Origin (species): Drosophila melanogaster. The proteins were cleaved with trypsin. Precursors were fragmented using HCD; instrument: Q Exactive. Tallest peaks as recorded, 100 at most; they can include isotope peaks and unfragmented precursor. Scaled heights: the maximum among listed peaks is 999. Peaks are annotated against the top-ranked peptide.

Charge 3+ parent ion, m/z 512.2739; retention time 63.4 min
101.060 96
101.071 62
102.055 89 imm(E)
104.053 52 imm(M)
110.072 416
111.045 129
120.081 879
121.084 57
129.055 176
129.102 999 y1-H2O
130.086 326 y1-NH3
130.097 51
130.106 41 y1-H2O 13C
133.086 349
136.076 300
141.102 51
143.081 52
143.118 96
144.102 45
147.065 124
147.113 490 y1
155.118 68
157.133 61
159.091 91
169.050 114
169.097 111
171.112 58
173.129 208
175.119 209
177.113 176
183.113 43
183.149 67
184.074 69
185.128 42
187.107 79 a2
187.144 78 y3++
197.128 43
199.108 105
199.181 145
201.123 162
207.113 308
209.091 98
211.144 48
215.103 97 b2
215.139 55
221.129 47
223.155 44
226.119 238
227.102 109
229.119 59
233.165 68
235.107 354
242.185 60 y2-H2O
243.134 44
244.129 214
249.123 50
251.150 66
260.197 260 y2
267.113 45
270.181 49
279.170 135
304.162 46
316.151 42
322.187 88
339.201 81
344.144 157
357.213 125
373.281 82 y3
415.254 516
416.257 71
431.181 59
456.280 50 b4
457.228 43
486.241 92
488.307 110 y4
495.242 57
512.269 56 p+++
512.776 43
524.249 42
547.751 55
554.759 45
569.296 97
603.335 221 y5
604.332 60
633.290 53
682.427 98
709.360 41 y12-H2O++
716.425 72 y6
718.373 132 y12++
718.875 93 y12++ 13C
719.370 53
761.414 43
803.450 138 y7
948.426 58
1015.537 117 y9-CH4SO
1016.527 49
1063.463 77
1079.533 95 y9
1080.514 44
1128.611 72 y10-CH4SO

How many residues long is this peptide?
It has 13 residues.

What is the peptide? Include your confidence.
VDKIEM[Oxidation]SLDDIIK (confidence 0.99)

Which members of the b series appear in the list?
b2 and b4.